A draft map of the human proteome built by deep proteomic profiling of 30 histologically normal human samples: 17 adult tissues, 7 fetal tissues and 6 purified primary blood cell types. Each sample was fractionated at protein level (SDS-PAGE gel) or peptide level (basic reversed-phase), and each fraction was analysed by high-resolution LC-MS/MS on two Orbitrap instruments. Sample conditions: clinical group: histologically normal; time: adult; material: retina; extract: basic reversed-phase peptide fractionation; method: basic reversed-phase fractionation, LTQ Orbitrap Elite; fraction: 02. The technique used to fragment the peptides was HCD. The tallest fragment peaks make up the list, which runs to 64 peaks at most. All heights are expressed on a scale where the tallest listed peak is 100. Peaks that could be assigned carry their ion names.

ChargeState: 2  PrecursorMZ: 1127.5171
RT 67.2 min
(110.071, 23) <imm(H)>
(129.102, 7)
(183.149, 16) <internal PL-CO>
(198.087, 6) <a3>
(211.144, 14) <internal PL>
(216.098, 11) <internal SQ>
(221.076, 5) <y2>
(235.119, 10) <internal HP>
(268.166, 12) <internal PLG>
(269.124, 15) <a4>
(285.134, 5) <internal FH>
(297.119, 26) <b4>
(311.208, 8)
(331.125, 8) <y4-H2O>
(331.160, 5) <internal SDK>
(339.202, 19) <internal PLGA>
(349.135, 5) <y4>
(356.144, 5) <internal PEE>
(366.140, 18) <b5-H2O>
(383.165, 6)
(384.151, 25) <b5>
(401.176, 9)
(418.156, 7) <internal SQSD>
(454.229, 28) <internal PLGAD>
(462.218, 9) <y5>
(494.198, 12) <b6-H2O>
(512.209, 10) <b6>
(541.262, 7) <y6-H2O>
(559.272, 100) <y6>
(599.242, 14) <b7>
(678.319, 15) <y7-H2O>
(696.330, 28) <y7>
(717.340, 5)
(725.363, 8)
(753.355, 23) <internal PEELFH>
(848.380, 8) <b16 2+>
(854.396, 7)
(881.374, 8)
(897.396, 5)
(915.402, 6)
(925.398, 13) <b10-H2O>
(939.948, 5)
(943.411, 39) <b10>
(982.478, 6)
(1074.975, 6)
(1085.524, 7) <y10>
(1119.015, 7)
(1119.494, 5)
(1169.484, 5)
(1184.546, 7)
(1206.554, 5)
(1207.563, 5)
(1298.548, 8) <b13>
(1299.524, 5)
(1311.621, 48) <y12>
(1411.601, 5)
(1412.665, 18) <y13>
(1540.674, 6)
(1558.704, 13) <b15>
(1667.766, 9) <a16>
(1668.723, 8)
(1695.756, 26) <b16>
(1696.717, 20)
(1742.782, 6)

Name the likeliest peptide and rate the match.
(-17.03)-QGGASQSDKTPEELFHPLGADS - very strong